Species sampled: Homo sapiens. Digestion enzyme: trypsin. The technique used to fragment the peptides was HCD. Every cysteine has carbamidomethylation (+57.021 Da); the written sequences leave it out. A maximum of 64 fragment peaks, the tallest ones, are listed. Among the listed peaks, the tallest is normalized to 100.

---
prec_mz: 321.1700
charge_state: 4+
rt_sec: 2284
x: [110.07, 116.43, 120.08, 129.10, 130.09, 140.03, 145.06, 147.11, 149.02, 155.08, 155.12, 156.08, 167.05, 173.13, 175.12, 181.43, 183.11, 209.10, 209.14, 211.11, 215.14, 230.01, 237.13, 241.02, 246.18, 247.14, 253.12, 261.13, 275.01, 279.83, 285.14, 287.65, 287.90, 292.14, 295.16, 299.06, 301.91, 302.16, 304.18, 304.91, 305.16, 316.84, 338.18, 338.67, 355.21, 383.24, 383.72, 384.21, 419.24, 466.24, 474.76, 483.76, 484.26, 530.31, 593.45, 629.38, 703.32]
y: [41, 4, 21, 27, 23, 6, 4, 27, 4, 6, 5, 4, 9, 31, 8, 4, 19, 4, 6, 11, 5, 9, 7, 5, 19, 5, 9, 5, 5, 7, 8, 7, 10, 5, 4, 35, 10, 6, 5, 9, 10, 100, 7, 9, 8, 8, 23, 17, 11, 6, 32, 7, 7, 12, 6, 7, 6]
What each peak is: 147.11: y1 +K; 246.18: y2 +V; 383.24: y3 +H; 530.31: y4 +F; 629.38: y5 +V; 383.72: y6++ +H; 419.24: y7++ +A; 279.83: y7+++; 483.76: y8++ +E; 129.10: y1-H2O; 130.09: y1-NH3; 474.76: y8-H2O++; 384.21: internal HVF; 110.07: imm(H); 120.08: imm(F)
Possible peptides: {"N(deam)SLEAHVFHVK": "firm, 98%"}
Elemental formula: C58H88N16O17
Monoisotopic mass: 1280.6513 Da
Measured neutral mass: 1280.651 Da
Order not shown by the fragments: N1-L3